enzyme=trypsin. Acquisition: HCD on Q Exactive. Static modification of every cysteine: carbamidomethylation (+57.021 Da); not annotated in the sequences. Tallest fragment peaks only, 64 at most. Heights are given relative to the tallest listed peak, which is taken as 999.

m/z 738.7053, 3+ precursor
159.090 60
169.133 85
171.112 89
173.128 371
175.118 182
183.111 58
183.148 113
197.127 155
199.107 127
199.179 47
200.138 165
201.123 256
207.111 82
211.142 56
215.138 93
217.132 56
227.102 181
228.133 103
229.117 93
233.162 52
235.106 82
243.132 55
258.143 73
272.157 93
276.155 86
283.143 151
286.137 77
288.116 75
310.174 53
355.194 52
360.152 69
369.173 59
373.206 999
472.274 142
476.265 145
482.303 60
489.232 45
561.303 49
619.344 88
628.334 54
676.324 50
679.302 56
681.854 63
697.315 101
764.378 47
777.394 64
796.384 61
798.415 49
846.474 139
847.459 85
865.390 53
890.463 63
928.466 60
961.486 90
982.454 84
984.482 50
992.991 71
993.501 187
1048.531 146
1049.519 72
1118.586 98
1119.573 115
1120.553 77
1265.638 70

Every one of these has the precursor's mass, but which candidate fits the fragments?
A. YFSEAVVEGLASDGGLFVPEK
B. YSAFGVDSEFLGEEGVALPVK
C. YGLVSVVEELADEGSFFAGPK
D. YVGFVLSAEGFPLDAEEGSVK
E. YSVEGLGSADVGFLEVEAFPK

It is A, YFSEAVVEGLASDGGLFVPEK. The b and y ions that match come to 12 for A, 0 for B, 2 for C, 0 for D and 0 for E.

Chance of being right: 99%
Peak assignments:
mz,ion
373.206,y3
283.143,a2
1048.531,y10
472.274,y4
846.474,y8
1119.573,y11
228.133,internal GGL
697.315,b6
272.157,internal LAS
961.486,y9
619.344,y5
276.155,y2
982.454,b9
286.137,internal VEG
288.116,internal SEA
258.143,y2-H2O
796.384,b7
679.302,b6-H2O
310.174,y5(2+)
355.194,y3-H2O